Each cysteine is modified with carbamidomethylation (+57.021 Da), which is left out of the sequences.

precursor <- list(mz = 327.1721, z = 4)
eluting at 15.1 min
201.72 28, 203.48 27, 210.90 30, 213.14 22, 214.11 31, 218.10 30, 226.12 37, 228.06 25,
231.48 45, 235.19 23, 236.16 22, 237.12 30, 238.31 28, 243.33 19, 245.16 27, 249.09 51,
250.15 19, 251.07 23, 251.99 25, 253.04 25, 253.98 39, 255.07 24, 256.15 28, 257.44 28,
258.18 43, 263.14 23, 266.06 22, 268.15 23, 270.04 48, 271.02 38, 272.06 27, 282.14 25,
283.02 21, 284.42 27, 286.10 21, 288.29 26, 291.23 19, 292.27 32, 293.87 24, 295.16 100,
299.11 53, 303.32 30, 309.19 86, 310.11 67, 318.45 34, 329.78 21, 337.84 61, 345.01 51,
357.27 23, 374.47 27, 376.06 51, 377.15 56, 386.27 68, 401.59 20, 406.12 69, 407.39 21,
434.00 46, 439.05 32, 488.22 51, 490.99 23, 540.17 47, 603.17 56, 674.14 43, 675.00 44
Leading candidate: GRGYTPADANKR 95%
PTMs: none; Formula: C54H88N20O18; Calculated mass: 1304.6585 Da; Error: +0.6 ppm; Backbone bonds with an ion: 7 of 11; From protein: DNA-directed RNA polymerase subunit alpha (rpoA, P20429); Location: 145-156; Protein's organism: Bacillus subtilis; Residues whose order the peaks leave open: G1-R2, G3-Y4, A9-N10, K11-R12
Ion assignments: 303.32: y2, 488.22: y4, 603.17: y5, 674.14: y6, 337.84: y6++, 386.27: y7++, 214.11: b2, 434.00: b4, 268.15: b5++, 253.04: b3-H2O

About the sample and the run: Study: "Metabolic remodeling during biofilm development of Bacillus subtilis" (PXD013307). This sample is of Bacillus subtilis subsp. subtilis NCIB 3610 = ATCC 6051 = DSM 10 origin. Sample conditions: strain: NCIB 3610; material: pellicle biofilm cells; time: 32 h. Protein cleavage by trypsin. Fragmentation mode: HCD. Fragment m/z values are accurate only to about 0.5.